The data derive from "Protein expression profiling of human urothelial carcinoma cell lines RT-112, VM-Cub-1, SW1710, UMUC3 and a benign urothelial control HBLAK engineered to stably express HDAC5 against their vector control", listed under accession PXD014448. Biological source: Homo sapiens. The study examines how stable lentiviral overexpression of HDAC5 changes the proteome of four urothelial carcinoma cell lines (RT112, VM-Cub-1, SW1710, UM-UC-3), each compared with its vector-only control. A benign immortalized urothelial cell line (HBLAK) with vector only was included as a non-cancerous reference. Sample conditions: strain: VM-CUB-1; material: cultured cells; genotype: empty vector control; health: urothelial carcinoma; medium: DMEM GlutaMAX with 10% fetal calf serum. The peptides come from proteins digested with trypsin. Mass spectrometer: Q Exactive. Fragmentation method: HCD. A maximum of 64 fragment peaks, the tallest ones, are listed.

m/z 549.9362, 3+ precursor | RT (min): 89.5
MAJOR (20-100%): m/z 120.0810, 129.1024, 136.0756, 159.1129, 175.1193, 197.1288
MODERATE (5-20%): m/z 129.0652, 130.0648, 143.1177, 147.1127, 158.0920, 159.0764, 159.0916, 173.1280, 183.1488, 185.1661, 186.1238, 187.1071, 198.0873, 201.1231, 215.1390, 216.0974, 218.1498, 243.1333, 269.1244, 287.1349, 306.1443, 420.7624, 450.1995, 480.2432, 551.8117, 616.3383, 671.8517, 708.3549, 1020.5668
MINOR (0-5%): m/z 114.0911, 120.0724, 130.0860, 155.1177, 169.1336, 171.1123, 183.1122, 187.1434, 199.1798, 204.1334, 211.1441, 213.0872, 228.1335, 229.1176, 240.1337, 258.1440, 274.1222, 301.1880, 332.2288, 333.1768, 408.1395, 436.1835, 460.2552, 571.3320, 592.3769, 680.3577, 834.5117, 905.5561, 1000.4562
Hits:
- [Carbamidomethyl]-GTAYVVYEDIFDAK - 0.75
Neutral mass: 1646.787 Da
Peak labels: y1 (147.1127), y2 (218.1498), y3 (333.1768), y4 (480.2432), y6 (708.3549), y8 (1000.4562), b2 (216.0974), b3 (287.1349), b4 (450.1995), y1-H2O (129.1024), y1-NH3 (130.0860), y2-NH3 (201.1231), b2-H2O (198.0873), b3-H2O (269.1244), internal DI (229.1176), internal YED (408.1395), immonium F (120.0810), immonium Y (136.0756)